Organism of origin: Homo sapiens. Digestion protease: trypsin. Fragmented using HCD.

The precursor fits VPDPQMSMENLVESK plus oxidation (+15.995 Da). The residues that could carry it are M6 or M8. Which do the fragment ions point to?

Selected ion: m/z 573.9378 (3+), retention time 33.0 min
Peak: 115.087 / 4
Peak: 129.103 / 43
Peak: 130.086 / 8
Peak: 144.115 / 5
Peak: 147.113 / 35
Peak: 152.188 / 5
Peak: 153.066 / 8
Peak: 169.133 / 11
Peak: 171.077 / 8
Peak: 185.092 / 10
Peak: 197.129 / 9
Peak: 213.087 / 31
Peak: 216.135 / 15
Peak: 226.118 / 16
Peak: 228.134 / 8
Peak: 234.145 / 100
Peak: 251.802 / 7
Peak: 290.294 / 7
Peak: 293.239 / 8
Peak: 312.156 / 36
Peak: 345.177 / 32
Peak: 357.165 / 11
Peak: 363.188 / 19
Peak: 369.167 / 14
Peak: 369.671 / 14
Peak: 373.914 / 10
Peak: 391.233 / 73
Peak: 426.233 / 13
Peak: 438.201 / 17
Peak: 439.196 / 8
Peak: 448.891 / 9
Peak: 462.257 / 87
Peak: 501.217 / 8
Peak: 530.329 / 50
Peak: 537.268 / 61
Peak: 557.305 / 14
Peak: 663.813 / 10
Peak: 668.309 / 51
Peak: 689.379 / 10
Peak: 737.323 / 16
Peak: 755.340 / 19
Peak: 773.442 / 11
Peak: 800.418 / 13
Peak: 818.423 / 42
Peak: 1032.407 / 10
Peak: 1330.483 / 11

The peptide is VPDPQMSM(+15.99)ENLVESK, with the modification on M8. There is a fit between b6 at 668.309 and b7 at 755.340 and M8, and none between b6 at 668.309 and b7 at 755.340 and M6.

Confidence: 90%
Annotation: 129.103 is y1-H2O, 130.086 is y1-NH3, 147.113 is y1, 169.133 is a2, 185.092 is internal PD-CO, 197.129 is b2, 213.087 is internal PD, 216.135 is y2-H2O, 226.118 is internal PQ, 228.134 is internal NL, 234.145 is y2, 312.156 is b3, 345.177 is y3-H2O, 363.188 is y3, 438.201 is internal PDPQ, 462.257 is y4, 537.268 is b5, 668.309 is b6, 689.379 is y6, 737.323 is b7-H2O, 755.340 is b7, 800.418 is y7-H2O, 818.423 is y7